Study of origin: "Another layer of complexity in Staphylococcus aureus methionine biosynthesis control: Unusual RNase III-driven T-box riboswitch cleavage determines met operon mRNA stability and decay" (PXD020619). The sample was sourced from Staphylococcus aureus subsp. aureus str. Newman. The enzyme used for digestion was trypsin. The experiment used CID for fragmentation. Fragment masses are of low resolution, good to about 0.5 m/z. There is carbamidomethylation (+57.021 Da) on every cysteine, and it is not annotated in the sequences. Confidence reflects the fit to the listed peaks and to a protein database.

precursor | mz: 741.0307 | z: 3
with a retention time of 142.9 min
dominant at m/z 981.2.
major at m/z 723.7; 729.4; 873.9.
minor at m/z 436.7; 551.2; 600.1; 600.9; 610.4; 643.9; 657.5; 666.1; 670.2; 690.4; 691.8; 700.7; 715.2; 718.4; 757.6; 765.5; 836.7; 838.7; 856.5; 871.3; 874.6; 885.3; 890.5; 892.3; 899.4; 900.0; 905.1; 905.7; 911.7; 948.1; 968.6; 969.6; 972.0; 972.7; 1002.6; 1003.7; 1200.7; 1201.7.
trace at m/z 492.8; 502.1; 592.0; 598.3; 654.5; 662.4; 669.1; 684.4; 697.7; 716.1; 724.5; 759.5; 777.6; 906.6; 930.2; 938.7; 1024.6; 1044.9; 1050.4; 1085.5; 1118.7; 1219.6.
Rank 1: NQYGNLSLLDTPTFFFGMR
P(correct): 90%
PTMs: none | Calculated mass: 2220.0674 Da | Precursor error: +1.3 ppm | Explained intensity: 29% | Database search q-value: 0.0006 | Taxon: Staphylococcus aureus | Precursor neutral mass: 2220.070 Da | Order taken from the database: N1-L6, S7-L8, L9-D10, P12-F14, F15-R19
Peak labels:
657.5	y5
1002.6	y8
690.4	b6
890.5	b8
1118.7	b10
1219.6	b11
600.9	y10-H2O++
757.6	y13-H2O++
981.2	y17-H2O++
759.5	b7-H2O